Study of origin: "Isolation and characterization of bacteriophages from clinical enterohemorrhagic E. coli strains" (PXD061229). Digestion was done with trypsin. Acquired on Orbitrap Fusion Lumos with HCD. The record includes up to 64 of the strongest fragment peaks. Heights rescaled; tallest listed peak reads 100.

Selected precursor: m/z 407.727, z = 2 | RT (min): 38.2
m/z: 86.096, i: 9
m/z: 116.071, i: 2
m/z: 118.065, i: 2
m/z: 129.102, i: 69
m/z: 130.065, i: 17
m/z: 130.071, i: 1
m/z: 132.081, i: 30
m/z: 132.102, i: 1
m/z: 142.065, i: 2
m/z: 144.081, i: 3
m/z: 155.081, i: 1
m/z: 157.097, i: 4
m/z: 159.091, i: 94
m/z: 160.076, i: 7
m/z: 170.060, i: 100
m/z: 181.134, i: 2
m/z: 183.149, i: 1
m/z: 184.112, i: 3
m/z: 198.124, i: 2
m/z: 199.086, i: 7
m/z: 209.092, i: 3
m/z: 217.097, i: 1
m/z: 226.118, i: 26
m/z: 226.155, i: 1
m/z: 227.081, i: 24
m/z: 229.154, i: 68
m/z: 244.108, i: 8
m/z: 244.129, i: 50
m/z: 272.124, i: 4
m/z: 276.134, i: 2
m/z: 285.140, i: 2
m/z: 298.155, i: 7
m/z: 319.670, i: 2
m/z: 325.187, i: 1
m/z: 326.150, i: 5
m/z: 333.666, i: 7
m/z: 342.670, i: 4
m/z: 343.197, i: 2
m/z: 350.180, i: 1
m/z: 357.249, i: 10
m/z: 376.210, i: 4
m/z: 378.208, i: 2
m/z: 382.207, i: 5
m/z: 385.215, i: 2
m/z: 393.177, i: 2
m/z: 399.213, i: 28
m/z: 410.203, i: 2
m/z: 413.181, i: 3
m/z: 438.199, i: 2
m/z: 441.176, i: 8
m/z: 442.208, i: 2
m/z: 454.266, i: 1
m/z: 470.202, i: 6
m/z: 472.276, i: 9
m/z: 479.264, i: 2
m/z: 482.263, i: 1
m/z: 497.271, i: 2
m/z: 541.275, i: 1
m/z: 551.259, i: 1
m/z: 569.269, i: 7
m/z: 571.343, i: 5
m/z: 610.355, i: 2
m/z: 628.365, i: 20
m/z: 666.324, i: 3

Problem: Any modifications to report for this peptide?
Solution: No, nothing to report.

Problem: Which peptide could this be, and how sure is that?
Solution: WGVDKPL (prob. 0.99)

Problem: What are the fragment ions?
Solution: y_1 at 132.102, y_2 at 229.154, y_3 at 357.249, y_4 at 472.276, y_5 at 571.343, y_6 at 628.365, b_2 at 244.108, y_4-H2O at 454.266, y_6-H2O at 610.355, b_5-NH3 at 569.269, b_5-NH3++ at 285.140, b_6-NH3 at 666.324, b_6-NH3++ at 333.666, p-NH3++ at 399.213, int. GVD at 272.124, int. VDK at 343.197, imm L/I at 86.096, imm W at 159.091